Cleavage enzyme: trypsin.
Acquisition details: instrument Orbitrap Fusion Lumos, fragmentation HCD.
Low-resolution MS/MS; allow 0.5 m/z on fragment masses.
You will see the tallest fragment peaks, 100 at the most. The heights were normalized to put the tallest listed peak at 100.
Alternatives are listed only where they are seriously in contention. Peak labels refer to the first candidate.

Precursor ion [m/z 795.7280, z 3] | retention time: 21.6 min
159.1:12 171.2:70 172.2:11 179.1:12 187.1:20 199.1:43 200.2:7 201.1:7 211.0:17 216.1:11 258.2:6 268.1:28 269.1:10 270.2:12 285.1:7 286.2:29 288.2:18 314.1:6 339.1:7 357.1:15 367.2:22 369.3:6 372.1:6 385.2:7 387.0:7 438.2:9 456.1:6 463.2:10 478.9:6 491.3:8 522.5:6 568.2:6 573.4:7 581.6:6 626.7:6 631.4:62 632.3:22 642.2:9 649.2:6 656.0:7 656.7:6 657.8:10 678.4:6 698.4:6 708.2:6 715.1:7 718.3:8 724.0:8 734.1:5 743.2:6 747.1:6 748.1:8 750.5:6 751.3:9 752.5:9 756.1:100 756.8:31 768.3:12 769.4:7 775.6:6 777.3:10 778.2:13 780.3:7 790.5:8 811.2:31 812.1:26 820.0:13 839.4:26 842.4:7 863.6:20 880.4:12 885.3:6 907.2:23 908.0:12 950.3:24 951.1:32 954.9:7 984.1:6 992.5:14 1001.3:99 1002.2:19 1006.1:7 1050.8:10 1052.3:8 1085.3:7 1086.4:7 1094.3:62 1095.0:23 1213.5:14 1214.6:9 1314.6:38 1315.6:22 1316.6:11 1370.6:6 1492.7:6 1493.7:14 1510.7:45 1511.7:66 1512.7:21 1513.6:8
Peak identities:
463.2: y4
631.4: y6
768.3: y7
839.4: y8
1213.5: y11
1314.6: y12
657.8: y12 2+
1510.7: y14
756.1: y14 2+
820.0: y15 2+
863.6: y16 2+
907.2: y17 2+
950.3: y18 2+
1001.3: y19 2+
1050.8: y20 2+
1094.3: y21 2+
199.1: b2
286.2: b3
385.2: b4
573.4: b6
750.5: y7-H2O
751.3: y7-NH3
698.4: y13-H2O 2+
1492.7: y14-H2O
1493.7: y14-NH3
268.1: b3-H2O
367.2: b4-H2O
171.2: a2
258.2: a3
632.3: y6 iso1
769.4: y7 iso1
1214.6: y11 iso1
1315.6: y12 iso1
Assignment: VVSVTSSSQPVTC[+58.0055]NVAHPATNTK, probability 99%
Modified residues: carboxymethylation on C13
Formula: C99H165N29O37S
Monoisotopic mass: 2384.1642 Da
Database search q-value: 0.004
Precursor neutral mass: 2384.162 Da
Order not shown by the fragments: P10-V11, C13-V15, P18-A19, T20-K23